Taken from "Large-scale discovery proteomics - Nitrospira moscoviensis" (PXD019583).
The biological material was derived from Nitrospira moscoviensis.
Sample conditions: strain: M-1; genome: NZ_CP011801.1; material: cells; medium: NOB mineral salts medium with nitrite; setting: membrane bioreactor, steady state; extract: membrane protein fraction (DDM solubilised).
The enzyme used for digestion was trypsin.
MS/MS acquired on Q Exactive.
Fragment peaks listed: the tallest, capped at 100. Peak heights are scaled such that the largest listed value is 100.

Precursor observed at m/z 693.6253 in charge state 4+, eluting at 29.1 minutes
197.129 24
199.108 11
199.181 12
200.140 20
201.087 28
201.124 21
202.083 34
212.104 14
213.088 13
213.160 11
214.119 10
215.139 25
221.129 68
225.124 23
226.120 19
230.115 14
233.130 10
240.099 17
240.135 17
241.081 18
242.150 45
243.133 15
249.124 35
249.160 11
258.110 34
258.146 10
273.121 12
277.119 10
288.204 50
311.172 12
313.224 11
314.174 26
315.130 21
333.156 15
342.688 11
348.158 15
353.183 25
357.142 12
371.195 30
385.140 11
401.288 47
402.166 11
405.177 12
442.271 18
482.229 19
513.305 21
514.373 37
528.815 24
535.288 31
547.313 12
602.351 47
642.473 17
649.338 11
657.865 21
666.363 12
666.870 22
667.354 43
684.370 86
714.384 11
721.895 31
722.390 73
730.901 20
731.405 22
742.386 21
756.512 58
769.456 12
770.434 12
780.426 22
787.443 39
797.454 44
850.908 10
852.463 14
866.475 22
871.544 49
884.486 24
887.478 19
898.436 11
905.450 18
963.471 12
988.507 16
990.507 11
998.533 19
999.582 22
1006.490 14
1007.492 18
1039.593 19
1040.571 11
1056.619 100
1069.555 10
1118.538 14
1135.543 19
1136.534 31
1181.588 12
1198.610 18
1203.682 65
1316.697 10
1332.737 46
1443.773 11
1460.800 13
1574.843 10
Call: KALEANGLSNAELQEFGQDNKLLIR, near certain, 99%
Modified residues: none
Molecular formula: C120H199N35O40
Theoretical neutral mass: 2770.4614 Da
Precursor mass error: +3.9 ppm
Explained intensity: 75%
Bonds covered: 21 of 24
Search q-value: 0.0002
From protein: Protein-export membrane protein SecF (secF, A0A0K2GGR1)
Position in protein: 69-93
Organism: Nitrospira moscoviensis
Peak annotations: y2 = 288.204, y3 = 401.288, y4 = 514.373, y5 = 642.473, y6 = 756.512, y7 = 871.544, y9 = 1056.619, y9++ = 528.815, y10 = 1203.682, y10++ = 602.351, y11 = 1332.737, y11++ = 666.870, y12 = 1460.800, y12++ = 730.901, y13++ = 787.443, y15++ = 887.478, b2 = 200.140, b3 = 313.224, b4 = 442.271, b5 = 513.305, b6++ = 314.174, b7 = 684.370, b7++ = 342.688, b8 = 797.454, b9 = 884.486, b10 = 998.533, b11 = 1069.555, b11++ = 535.288, b12 = 1198.610, y9-NH3 = 1039.593, y11-H2O++ = 657.865, y12-NH3 = 1443.773, y12-H2O++ = 721.895, y12-NH3++ = 722.390, b7-H2O = 666.363, b7-NH3 = 667.354, b8-NH3 = 780.426, b9-H2O = 866.475, b12-NH3 = 1181.588, a8 = 769.456, int EA = 201.087, int LS = 201.124, int SN = 202.083, int LE-CO = 215.139, int LE-H2O = 225.124, int QE-CO = 230.115, int QE-H2O = 240.099, int GLS-H2O = 240.135, int LQ = 242.150, int LE = 243.133, int EF-CO = 249.124, int QE = 258.110, int GLS = 258.146, int SNA = 273.121, int EF = 277.119, int EAN = 315.130, int FGQ = 333.156, int ELQ-H2O = 353.183, int ELQ = 371.195, int SNAE = 402.166, int QEF = 405.177, y12++ isotope = 731.405